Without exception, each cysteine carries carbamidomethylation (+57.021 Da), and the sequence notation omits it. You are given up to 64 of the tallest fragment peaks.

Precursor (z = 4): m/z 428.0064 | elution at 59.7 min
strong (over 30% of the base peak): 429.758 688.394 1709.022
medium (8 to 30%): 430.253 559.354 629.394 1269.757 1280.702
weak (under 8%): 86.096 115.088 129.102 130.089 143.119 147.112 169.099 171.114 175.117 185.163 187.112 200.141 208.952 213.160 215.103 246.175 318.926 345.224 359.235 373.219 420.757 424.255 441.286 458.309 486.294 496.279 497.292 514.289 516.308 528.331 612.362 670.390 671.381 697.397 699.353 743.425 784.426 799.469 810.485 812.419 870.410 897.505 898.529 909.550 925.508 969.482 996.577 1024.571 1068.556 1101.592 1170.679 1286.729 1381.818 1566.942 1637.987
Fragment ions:
mz,ion
175.117,y1 +R
373.219,y3 +PT
187.112,y3^2
486.294,y4 +L
671.381,y6 +GQ
799.469,y7 +K
1381.818,y12
1566.942,y14 +GK
1637.987,y15 +A
441.286,b5
612.362,b12^2
810.485,y15-H2O^2
424.255,b5-NH3
115.088,a2
86.096,immonium L/I
Best hit: AAGKLLEQVKGQLPTR (90%)
Mods: none
Explained intensity: 9%
Cleavages seen: 9 of 15
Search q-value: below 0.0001
Measured neutral mass: 1707.996 Da
Order not fixed by the main ion series: G3-K4, L6-V9, G11-Q12, P14-T15

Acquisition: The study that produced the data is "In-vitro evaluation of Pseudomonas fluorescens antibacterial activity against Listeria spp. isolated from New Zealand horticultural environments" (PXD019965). Species of origin: Pseudomonas fluorescens. Pseudomonas fluorescens isolates from an apple packhouse that inhibit Listeria on solid media were profiled by whole-cell lysate proteomics to compare secretion system proteins, especially the type VI secretion system, among strains. Four strains were analysed. The sample: material: cells; medium: BHI broth; time: 24 h growth; extract: whole-cell lysate, tryptic digest. The proteins were cleaved with trypsin. Spectra from TripleTOF 6600.